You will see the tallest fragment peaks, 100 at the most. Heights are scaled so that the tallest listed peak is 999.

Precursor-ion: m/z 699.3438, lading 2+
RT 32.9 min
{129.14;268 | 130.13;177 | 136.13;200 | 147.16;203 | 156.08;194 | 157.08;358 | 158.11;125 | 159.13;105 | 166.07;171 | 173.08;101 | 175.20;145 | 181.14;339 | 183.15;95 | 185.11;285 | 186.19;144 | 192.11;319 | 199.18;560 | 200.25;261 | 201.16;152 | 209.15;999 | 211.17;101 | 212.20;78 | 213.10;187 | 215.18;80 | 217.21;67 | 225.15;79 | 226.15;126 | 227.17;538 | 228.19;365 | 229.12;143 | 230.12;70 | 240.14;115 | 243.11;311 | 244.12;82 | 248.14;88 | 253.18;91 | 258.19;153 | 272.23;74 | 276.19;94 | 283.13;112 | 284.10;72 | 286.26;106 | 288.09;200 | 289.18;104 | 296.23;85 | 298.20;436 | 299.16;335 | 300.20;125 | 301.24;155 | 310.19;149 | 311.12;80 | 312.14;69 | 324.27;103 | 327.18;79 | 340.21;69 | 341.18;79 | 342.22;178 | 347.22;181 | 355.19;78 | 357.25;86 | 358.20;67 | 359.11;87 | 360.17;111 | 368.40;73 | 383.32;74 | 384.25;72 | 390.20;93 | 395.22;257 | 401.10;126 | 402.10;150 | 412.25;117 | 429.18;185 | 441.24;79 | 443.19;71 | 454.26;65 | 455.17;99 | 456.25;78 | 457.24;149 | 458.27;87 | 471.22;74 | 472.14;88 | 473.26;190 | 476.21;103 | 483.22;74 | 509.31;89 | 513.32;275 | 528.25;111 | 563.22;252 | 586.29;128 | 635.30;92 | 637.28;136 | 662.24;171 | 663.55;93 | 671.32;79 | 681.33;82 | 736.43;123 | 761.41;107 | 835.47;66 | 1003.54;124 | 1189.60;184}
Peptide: AHWNQVVSEAEK
Probability correct: 99%
Molecular formula: C61H92N18O20 | Monoisotopic mass: 1396.6735 Da | Mass error: -0.3 ppm | Intensity explained: 25% | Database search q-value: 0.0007 | Protein: All trans-polyprenyl-diphosphate synthase PDSS2 (PDSS2, Q86YH6) | Location: 47-58 | Protein's organism: Homo sapiens | Precursor neutral mass: 1396.673 Da | Order taken from the database: A1-H2
Peak labels: b2 209.15, a2 181.14, y1-18 129.14, b3 395.22, y5 563.22, y1 147.16, y10 1189.60, y3 347.22, y6 662.24, y2-18 258.19, b5 637.28, y9 1003.54, b6 736.43, y7 761.41, imm(W) 159.13, y4 476.21, y2 276.19, b4 509.31, b7 835.47

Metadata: Derived from Homo sapiens. Recorded for this sample: run type: fraction series; strain: HCCLM3; material: cultured cells; health: hepatocellular carcinoma; medium: DMEM with 10% fetal bovine serum; extract: whole-cell lysate tryptic peptides, high-pH reversed-phase fractionated; fraction: 3. Digestion of the proteins employed trypsin. Mass spectrometer Q Exactive HF, fragmentation HCD. The fragment scans are low resolution (about ±0.5 m/z).